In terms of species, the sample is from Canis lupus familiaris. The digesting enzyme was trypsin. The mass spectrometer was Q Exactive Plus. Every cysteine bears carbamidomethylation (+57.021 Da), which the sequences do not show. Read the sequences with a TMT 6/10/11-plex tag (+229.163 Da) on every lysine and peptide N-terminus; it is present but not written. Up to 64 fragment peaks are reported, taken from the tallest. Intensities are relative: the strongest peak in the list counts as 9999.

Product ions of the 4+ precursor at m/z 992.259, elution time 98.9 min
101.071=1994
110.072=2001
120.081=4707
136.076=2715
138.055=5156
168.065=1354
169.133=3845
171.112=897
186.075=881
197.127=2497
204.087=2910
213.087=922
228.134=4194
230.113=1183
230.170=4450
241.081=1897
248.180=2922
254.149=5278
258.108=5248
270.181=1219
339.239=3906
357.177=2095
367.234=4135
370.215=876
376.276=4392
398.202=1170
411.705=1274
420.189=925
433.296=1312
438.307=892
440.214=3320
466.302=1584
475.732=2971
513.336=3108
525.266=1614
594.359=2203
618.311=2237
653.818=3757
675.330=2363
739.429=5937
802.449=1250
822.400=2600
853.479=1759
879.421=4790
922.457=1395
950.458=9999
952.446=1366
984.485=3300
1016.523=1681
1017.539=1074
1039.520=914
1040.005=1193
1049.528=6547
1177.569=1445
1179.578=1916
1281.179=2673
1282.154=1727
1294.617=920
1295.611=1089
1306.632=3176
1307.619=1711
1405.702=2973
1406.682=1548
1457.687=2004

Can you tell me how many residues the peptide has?
Peptide length = 32 residues.

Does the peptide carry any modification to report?
No, none to report.

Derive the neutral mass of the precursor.
Neutral mass: 3965.007 Da; formula: (m/z − 1.00728) × 4.

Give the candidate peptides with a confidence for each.
* ECVGFGAVQEVPVGLVQPASAALYDYYNPEHK, probability 99%

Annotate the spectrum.
950.458 b7
1049.528 b8
739.429 y4
254.149 int. PVG
258.108 int. QE
879.421 b6
120.081 F immonium
230.170 tag ion
376.276 y1
228.134 int. VQ
367.234 int. PVGL
169.133 int. VP-CO
984.485 y15++
1306.632 b10
513.336 y2
1405.702 b11
136.076 Y immonium
1281.179 y21++
822.400 b5
197.127 int. VP
675.330 b4
618.311 b3
594.359 int. PVGLVQ
357.177 int. VQE
1457.687 y9
110.072 H immonium
101.071 Q immonium
1179.578 y7
853.479 y5
1016.523 y6
466.302 int. PVGLV
1177.569 b9
270.181 int. VGL
1040.005 y16-NH3++
230.113 int. ASA
398.202 int. PASAA
1295.611 y8 13C
1294.617 y8
1039.520 y16-H2O++
171.112 int. AV
370.215 y4++

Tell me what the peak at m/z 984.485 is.
The identity of the m/z 984.485 peak is y15++: the last 15 residues (PASAALYDYYNPEHK), charge 2+.